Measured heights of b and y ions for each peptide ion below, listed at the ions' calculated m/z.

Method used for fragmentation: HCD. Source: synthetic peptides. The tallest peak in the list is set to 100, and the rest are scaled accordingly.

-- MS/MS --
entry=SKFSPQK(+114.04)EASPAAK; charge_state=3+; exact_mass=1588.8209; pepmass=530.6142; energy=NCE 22
#ProductMz | Height | Annotation
147.113 | 8 | y1
216.134 | 33 | b2
218.150 | 3 | y2
338.177 | 3 | b6^2+
363.203 | 7 | b3
386.240 | 10 | y4
450.235 | 37 | b4
458.248 | 40 | y8^2+
459.246 | 27 | b7^2+
473.272 | 23 | y5
522.278 | 13 | y9^2+
523.767 | 22 | b8^2+
544.309 | 34 | y6
547.287 | 3 | b5
559.285 | 13 | b9^2+
570.804 | 80 | y10^2+
602.801 | 8 | b10^2+
614.320 | 27 | y11^2+
673.352 | 43 | y7
675.346 | 17 | b6
686.846 | 4 | b12^2+
687.854 | 100 | y12^2+
722.365 | 8 | b13^2+
915.489 | 7 | y8

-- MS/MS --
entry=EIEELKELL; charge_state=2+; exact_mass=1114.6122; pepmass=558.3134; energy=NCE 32
#ProductMz | Height | Annotation
132.102 | 100 | y1
243.134 | 53 | b2
245.186 | 38 | y2
372.177 | 23 | b3
501.219 | 9 | b4
502.324 | 59 | y4
615.408 | 40 | y5
742.398 | 39 | b6
744.450 | 28 | y6
871.441 | 38 | b7
873.493 | 47 | y7
984.525 | 10 | b8

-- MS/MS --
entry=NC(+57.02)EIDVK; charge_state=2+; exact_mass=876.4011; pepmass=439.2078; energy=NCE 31
#ProductMz | Height | Annotation
147.113 | 48 | y1
246.181 | 100 | y2
275.081 | 26 | b2
361.208 | 25 | y3
382.186 | 8 | y6^2+
404.123 | 16 | b3
474.292 | 71 | y4
517.208 | 3 | b4
603.335 | 45 | y5
632.234 | 2 | b5
763.365 | 19 | y6

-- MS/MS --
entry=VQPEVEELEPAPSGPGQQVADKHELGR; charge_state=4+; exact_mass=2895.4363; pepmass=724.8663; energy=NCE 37
#ProductMz | Height | Annotation
175.119 | 6 | y1
228.134 | 28 | b2
232.140 | 11 | y2
306.167 | 7 | y5^2+
345.224 | 16 | y3
370.214 | 5 | y6^2+
454.230 | 4 | b4
463.246 | 3 | y8^2+
474.267 | 17 | y4
478.920 | 3 | y13^3+
497.927 | 4 | y14^3+
512.780 | 1 | y9^2+
526.938 | 1 | y15^3+
553.298 | 9 | b5
559.289 | 31 | y16^3+
576.810 | 3 | y10^2+
611.326 | 32 | y5
615.318 | 1 | y18^3+
640.839 | 3 | y11^2+
669.350 | 12 | y12^2+
682.341 | 7 | b6
717.876 | 35 | y13^2+
739.421 | 37 | y6
746.387 | 44 | y14^2+
789.903 | 36 | y15^2+
808.399 | 5 | b23^3+
811.383 | 17 | b7
838.429 | 100 | y16^2+
854.448 | 13 | y7
873.948 | 15 | y17^2+
922.474 | 29 | y18^2+
924.467 | 6 | b8
925.485 | 32 | y8
986.995 | 1 | y19^2+
1024.553 | 20 | y9
1053.510 | 5 | b9
1152.612 | 12 | y10
1280.671 | 4 | y11
1337.692 | 4 | y12
1434.745 | 6 | y13
1491.766 | 4 | y14
1578.798 | 3 | y15
1675.851 | 2 | y16

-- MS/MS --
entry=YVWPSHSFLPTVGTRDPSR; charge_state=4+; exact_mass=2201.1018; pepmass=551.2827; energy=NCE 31
#ProductMz | Height | Annotation
175.119 | 12 | y1
263.139 | 28 | b2
359.204 | 98 | y3
362.528 | 7 | y10^3+
394.704 | 1 | y7^2+
449.218 | 1 | b3
494.762 | 6 | y9^2+
523.943 | 34 | y14^3+
543.289 | 46 | y10^2+
546.271 | 8 | b4
552.953 | 16 | y15^3+
585.304 | 74 | y16^3+
599.831 | 20 | y11^2+
647.331 | 74 | y17^3+
647.660 | 100 | b17^3+
673.365 | 28 | y12^2+
707.861 | 4 | b12^2+
716.881 | 66 | y13^2+
785.410 | 19 | y14^2+
828.926 | 33 | y15^2+
877.453 | 27 | y16^2+

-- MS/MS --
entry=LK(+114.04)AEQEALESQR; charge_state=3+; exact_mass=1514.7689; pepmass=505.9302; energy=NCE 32
#ProductMz | Height | Annotation
175.119 | 10 | y1
278.658 | 3 | b4^2+
303.178 | 4 | y2
316.672 | 4 | y5^2+
342.687 | 7 | b5^2+
356.229 | 8 | b2
390.210 | 50 | y3
407.209 | 8 | b6^2+
427.266 | 6 | b3
442.727 | 2 | b7^2+
519.252 | 100 | y4
556.309 | 15 | b4
632.336 | 84 | y5
684.367 | 24 | b5
703.373 | 39 | y6
813.410 | 20 | b6
832.416 | 10 | y7
884.447 | 17 | b7

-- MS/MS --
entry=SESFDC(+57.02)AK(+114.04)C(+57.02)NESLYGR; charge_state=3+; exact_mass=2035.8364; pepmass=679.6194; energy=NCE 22
#ProductMz | Height | Annotation
175.119 | 2 | y1
217.082 | 35 | b2
232.140 | 7 | y2
304.114 | 8 | b3
395.204 | 10 | y3
451.182 | 2 | b4
499.722 | 8 | y8^2+
508.288 | 8 | y4
520.211 | 2 | b8^2+
566.209 | 4 | b5
595.320 | 24 | y5
600.226 | 2 | b9^2+
620.791 | 8 | y9^2+
656.309 | 7 | y10^2+
721.769 | 7 | b11^2+
724.362 | 9 | y6
726.240 | 2 | b6
736.324 | 16 | y11^2+
765.285 | 1 | b12^2+
793.838 | 24 | y12^2+
797.277 | 3 | b7
821.827 | 2 | b13^2+
838.405 | 9 | y7
867.372 | 21 | y13^2+
910.888 | 100 | y14^2+
998.436 | 10 | y8
1039.415 | 4 | b8

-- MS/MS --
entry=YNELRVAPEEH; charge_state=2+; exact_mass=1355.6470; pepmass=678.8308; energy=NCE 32
#ProductMz | Height | Annotation
156.077 | 100 | y1
278.114 | 8 | b2
285.119 | 23 | y2
407.156 | 6 | b3
414.162 | 3 | y3
475.756 | 6 | y8^2+
511.215 | 29 | y4
540.278 | 2 | y9^2+
582.252 | 6 | y5
597.299 | 8 | y10^2+
676.341 | 7 | b5
681.320 | 3 | y6
775.410 | 5 | b6
837.421 | 3 | y7
846.447 | 34 | b7
943.500 | 2 | b8
950.505 | 5 | y8
1072.542 | 36 | b9
1079.548 | 5 | y9
1193.591 | 3 | y10
1201.585 | 57 | b10

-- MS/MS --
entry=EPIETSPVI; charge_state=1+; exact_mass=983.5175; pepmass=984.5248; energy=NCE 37
#ProductMz | Height | Annotation
227.103 | 51 | b2
231.170 | 40 | y2
328.223 | 100 | y3
340.187 | 96 | b3
415.255 | 18 | y4
469.229 | 48 | b4
570.277 | 11 | b5

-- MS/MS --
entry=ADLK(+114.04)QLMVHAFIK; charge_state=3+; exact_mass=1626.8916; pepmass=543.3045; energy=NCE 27
#ProductMz | Height | Annotation
147.113 | 29 | y1
187.071 | 30 | b2
260.197 | 13 | y2
300.155 | 11 | b3
308.184 | 20 | y5^2+
357.719 | 14 | y6^2+
392.222 | 4 | b6^2+
407.265 | 11 | y3
423.239 | 23 | y7^2+
478.302 | 22 | y4
479.781 | 26 | y8^2+
542.293 | 17 | b4
543.810 | 52 | y9^2+
611.324 | 6 | b10^2+
615.361 | 47 | y5
664.879 | 100 | y10^2+
670.352 | 17 | b5
684.858 | 18 | b11^2+
714.430 | 46 | y6
721.421 | 72 | y11^2+
741.400 | 12 | b12^2+
778.935 | 33 | y12^2+
783.436 | 30 | b6
845.470 | 35 | y7
914.476 | 12 | b7
958.554 | 19 | y8
1013.545 | 7 | b8
1086.613 | 12 | y9

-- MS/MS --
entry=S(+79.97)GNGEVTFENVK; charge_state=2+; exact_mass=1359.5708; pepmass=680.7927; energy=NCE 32
#ProductMz | Height | Annotation
147.113 | 28 | y1
246.181 | 10 | y2
339.070 | 9 | b3
360.224 | 25 | y3
396.091 | 9 | b4
489.267 | 23 | y4
525.134 | 3 | b5
636.335 | 38 | y5
737.383 | 100 | y6
836.451 | 74 | y7
965.494 | 15 | y8
1022.515 | 56 | y9

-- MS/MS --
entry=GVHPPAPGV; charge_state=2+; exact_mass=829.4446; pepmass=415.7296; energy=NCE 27
#ProductMz | Height | Annotation
118.086 | 15 | y1
175.108 | 2 | y2
244.634 | 2 | b5^2+
272.160 | 71 | y3
294.156 | 35 | b3
328.679 | 12 | b7^2+
343.198 | 3 | y4
357.190 | 6 | b8^2+
391.209 | 5 | b4
488.262 | 3 | b5
537.303 | 4 | y6
559.299 | 100 | b6
656.352 | 2 | b7
713.373 | 28 | b8

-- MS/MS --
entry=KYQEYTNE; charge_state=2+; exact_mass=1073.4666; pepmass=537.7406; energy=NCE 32
#ProductMz | Height | Annotation
148.060 | 100 | y1
262.103 | 69 | y2
275.137 | 11 | b4^2+
292.166 | 25 | b2
363.151 | 16 | y3
407.193 | 13 | b6^2+
420.224 | 56 | b3
549.267 | 90 | b4
712.330 | 71 | b5
813.378 | 35 | b6
927.421 | 19 | b7

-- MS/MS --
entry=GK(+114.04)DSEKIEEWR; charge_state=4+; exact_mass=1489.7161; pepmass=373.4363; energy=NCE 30
#ProductMz | Height | Annotation
175.119 | 39 | y1
300.167 | 10 | b2
361.198 | 93 | y2
415.194 | 5 | b3
430.735 | 28 | y6^2+
490.241 | 44 | y3
495.256 | 10 | y7^2+
538.772 | 23 | y8^2+
596.286 | 33 | y9^2+
619.283 | 100 | y4
732.367 | 96 | y5
860.462 | 24 | y6